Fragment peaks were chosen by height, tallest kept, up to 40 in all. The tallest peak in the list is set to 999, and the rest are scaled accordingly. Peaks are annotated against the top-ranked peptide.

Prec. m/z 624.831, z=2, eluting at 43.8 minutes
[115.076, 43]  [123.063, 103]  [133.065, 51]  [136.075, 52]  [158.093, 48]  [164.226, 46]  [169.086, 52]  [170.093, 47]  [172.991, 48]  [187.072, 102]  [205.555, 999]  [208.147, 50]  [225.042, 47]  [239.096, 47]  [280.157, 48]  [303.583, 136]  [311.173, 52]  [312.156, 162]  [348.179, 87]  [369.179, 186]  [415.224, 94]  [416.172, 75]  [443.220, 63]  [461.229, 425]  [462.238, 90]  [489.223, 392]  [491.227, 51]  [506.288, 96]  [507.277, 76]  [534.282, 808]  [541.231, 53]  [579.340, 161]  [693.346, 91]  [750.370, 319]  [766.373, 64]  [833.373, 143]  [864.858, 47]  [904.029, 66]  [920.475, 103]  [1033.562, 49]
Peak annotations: 507.277: y4, 693.346: y5 +W, 750.370: y6 +G, 920.475: y8 +GL, 1033.562: y9 +L, 158.093: y1-NH3, 311.173: b3-H2O, 312.156: b3-NH3, 369.179: b4-NH3
Leading candidate: QSLGLGWANFR (0.99)
Chemical formula: C57H85N17O15 | Calculated monoisotopic mass: 1247.6411 Da | Intensity explained: 19% | Cleavages seen: 5 of 10 | Protein match: DNA-directed RNA polymerase subunit beta (PF1564, Q8U0M3) | Location: 672-682 | Organism: Pyrococcus furiosus | Neutral mass: 1247.647 Da

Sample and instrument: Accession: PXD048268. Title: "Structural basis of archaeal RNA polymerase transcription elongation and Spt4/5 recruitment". The origin of the sample is Pyrococcus furiosus. Conditions of this sample: material: His-tag affinity eluate from cell lysate; genotype: His-tagged rpoD (RNA polymerase subunit D); treatment: pulldown bait: His-tagged RNA polymerase; time: 12 hours growth; medium: half-strength SME with yeast extract, peptone, pyruvate; setting: 95 °C, anaerobic. The sample was digested using trypsin. Instrument: Q Exactive HF.